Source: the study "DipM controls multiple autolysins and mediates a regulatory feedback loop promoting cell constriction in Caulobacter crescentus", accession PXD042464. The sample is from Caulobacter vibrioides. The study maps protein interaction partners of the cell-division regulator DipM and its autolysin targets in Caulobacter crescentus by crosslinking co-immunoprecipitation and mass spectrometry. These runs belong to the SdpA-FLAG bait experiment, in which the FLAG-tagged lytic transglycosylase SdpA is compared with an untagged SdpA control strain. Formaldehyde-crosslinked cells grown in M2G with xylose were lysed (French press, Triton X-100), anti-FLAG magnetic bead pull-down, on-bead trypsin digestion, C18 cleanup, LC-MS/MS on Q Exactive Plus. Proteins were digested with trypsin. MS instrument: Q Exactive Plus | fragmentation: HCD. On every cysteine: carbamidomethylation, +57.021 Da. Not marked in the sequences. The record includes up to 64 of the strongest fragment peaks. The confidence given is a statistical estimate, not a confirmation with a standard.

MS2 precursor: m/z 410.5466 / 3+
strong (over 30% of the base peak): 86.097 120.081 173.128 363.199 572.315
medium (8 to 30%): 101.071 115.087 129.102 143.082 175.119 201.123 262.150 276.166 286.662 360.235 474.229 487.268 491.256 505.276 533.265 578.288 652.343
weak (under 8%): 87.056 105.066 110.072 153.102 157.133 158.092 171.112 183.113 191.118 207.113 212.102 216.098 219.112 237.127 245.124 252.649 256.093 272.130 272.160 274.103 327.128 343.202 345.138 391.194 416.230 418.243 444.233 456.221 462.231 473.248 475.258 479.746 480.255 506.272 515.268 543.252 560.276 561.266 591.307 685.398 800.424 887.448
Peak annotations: Q immonium 101.07, F immonium 120.08, y1-NH3 158.09, y1 175.12, b2-NH3 183.11, y4-H2O++ 237.13, y2-NH3 245.12, y2 262.15, y3 363.20, b4 418.24, y4-H2O 473.25, y4-NH3 474.23, b5-H2O 487.27, y4 491.26, b5 505.28, y5-H2O 560.28, y5-NH3 561.27, y5 578.29, b6 652.34
Shortlist:
  KAFASFSQTSR (confidence 0.99)
Chemical formula: C54H84N16O17
Intensity explained: 40%
Cleavages seen: 7 of 10
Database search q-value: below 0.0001
From protein: Aldehyde dehydrogenase (CCNA_00424, A0A0H3C6U9)
Location: 53-63
Protein's organism: Caulobacter vibrioides